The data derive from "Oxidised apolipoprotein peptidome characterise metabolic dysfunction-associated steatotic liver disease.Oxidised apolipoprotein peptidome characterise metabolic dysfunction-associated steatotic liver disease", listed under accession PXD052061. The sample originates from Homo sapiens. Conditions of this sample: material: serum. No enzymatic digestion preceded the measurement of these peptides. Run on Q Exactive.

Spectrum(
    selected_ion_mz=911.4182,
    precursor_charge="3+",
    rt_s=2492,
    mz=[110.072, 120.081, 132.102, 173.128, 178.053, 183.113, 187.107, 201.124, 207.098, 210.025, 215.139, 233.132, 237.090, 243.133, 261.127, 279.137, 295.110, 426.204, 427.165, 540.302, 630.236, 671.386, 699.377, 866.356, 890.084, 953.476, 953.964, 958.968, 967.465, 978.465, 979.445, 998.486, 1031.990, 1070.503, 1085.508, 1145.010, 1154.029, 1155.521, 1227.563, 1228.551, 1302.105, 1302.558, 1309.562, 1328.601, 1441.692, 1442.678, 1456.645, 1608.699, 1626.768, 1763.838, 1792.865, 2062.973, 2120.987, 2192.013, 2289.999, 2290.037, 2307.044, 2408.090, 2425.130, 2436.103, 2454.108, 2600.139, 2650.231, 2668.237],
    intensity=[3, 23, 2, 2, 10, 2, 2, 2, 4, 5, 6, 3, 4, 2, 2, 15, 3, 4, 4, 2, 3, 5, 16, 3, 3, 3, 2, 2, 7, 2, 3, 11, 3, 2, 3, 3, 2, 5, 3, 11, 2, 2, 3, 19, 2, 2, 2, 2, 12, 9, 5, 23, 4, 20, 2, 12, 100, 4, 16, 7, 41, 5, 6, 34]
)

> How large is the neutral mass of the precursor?
2731.233 Da, calculated as (m/z − 1.00728) × 3.

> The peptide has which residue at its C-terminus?
It is leucine or isoleucine (L/I).

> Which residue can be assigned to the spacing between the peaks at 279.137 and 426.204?
The difference is 147.067, which corresponds to phenylalanine (F), residue mass 147.068.

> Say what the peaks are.
132.102 is y1 +L; 279.137 is y2 +M(ox); 426.204 is y3 +F; 201.124 is b2 +SL; 699.377 is b6; 998.486 is b9 +PSD; 1085.508 is b10 +S; 1328.601 is b12 +QD; 1441.692 is b13 +L; 1626.768 is b15 +GQ; 1763.838 is b16 +H; 967.465 is b18^2 +GL; 2062.973 is b19 +E; 1031.990 is b19^2; 2192.013 is b20 +E; 2307.044 is b21 +D; 1154.029 is b21^2; 2454.108 is b22 +F; 1227.563 is b22^2; 215.139 is y2-CH4SO; 261.127 is y2-H2O; 183.113 is b2-H2O; 958.968 is b18-NH3^2; 2290.037 is b21-NH3; 1145.010 is b21-H2O^2; 2436.103 is b22-H2O; 173.128 is a2; 671.386 is a6; 890.084 is prec-CH4SO^3; 243.133 is LE internal; 295.110 is FM(ox) internal; 630.236 is PSDSQD internal; 110.072 is imm. H; 120.081 is imm. F

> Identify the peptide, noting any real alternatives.
SLDRNLPSDSQDLGQHGLEEDFM(ox)L
Chance of being right: 99%

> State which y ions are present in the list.
y1, y2 and y3.

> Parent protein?
Serglycin (SRGN, P10124), residues 135 to 158.

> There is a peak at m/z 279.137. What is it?
The ion y2 accounts for m/z 279.137: the last 2 residues (ML), charge 1+.